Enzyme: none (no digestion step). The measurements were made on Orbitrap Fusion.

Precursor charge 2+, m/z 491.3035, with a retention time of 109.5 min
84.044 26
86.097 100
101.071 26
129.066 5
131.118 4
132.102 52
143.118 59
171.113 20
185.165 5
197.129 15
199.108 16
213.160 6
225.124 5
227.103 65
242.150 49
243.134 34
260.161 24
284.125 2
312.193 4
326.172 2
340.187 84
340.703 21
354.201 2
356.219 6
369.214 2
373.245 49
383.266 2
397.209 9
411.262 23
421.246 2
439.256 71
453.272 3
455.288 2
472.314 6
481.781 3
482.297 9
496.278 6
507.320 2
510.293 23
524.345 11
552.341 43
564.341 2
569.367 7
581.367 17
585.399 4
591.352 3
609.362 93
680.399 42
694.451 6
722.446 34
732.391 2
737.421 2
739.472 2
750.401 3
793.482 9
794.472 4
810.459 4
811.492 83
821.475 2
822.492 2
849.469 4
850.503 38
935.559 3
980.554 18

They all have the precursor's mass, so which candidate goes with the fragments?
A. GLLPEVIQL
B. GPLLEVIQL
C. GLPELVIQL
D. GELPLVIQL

Which one? C, GLPELVIQL.

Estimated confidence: 99%
Interpreted peaks: 132.10 y1 | 260.16 y2 | 373.25 y3 | 472.31 y4 | 585.40 y5 | 811.49 y7 | 171.11 b2 | 397.21 b4 | 510.29 b5 | 609.36 b6 | 722.45 b7 | 850.50 b8 | 242.15 y2-H2O | 243.13 y2-NH3 | 356.22 y3-NH3 | 455.29 y4-NH3 | 793.48 y7-H2O | 794.47 y7-NH3 | 591.35 b6-H2O | 143.12 a2 | 369.21 a4 | 581.37 a6 | 694.45 a7 | 482.30 prec-H2O²⁺ | 185.17 int LV-CO | 199.11 int PE-CO | 213.16 int LV | 227.10 int PE | 340.19 int LPE | 439.26 int PELV | 453.27 int LPEL | 552.34 int PELVI | 680.40 int PELVIQ | 84.04 imm E-H2O | 86.10 imm L/I | 101.07 imm Q